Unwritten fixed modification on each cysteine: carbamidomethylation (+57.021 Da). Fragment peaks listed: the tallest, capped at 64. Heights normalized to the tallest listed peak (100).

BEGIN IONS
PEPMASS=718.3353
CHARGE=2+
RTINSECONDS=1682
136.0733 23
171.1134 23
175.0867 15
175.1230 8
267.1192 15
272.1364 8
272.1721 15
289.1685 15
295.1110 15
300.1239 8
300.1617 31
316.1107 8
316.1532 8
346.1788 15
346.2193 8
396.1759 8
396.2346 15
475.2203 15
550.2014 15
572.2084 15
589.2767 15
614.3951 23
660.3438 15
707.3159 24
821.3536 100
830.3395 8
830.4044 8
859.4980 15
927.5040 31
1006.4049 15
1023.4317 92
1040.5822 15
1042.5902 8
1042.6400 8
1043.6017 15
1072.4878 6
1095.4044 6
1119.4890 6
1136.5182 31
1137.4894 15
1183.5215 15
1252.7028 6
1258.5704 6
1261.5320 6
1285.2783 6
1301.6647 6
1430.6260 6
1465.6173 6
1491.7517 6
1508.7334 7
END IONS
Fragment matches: y7 821.3536 | y8 1023.4317 | y9 1136.5182 | y6 707.3159 | b2 171.1134 | y3 346.1788 | y4 475.2203 | y8-NH3 1006.4049 | y2-NH3 272.1364 | b9-H2O 1072.4878 | y9-NH3 1119.4890 | b11 1261.5320
Peptide: LGEIW(ox)NMTEGNR, probability 0.95
Mods: oxidation on W5
Theoretical neutral mass: 1434.6562 Da
Mass error: -0.1 ppm
Intensity explained: 42%
Backbone bonds with an ion: 8 of 11
From protein: Peroxygenase isoform X1 (LOC101510360, A0A1S2XXQ4)
Taxon: Cicer arietinum
Neutral mass: 1434.656 Da
Order not fixed by the main ion series: L1-G2, M7-T8, G10-N11

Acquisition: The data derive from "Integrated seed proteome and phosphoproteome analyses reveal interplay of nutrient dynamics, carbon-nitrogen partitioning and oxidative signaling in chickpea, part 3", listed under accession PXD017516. The sample comes from Cicer arietinum. Recorded for this sample: material: seed; extract: TiO2 phosphopeptide enrichment. Proteolysis: trypsin. Spectra were acquired on TripleTOF 6600.